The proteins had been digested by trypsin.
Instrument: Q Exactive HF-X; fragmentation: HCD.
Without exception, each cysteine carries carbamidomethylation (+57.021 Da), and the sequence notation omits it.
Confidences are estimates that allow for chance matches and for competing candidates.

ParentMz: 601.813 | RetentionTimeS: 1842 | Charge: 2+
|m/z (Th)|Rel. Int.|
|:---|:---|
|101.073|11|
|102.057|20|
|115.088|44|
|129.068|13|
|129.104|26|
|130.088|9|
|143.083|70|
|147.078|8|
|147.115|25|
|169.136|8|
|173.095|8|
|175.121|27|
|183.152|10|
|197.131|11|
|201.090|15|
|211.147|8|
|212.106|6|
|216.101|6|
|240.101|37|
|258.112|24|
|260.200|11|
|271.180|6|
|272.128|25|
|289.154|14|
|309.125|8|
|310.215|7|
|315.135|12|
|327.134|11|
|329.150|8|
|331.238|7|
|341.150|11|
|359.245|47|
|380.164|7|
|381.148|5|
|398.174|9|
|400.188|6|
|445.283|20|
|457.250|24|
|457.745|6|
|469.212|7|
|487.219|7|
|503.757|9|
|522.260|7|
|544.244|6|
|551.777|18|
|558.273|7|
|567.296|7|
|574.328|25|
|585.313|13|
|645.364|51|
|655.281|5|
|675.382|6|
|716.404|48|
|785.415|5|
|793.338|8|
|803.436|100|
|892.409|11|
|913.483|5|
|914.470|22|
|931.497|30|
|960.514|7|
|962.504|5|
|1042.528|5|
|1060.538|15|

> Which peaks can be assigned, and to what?
ion	m/z
Imm-Q	101.073
Imm-E	102.057
a2	115.088
y1-H2O	129.104
y1-NH3	130.088
b2	143.083
y1	147.115
int. AE-CO	173.095
int. AE	201.090
int. QS	216.101
int. EQ-H2O	240.101
int. EQ	258.112
y2	260.200
b3	272.128
int. AEN	315.135
int. AEQ	329.150
y3	331.238
b4	400.188
y4	445.283
y9-H2O(2+)	457.250
b5-H2O	469.212
b5	487.219
y10-NH3(2+)	522.260
y5	574.328
y6	645.364
y7	716.404
y8	803.436
y9-H2O	913.483
y9-NH3	914.470
y9	931.497
y10-H2O	1042.528
y10	1060.538

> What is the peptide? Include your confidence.
1. AAEQSAAENALK - 99%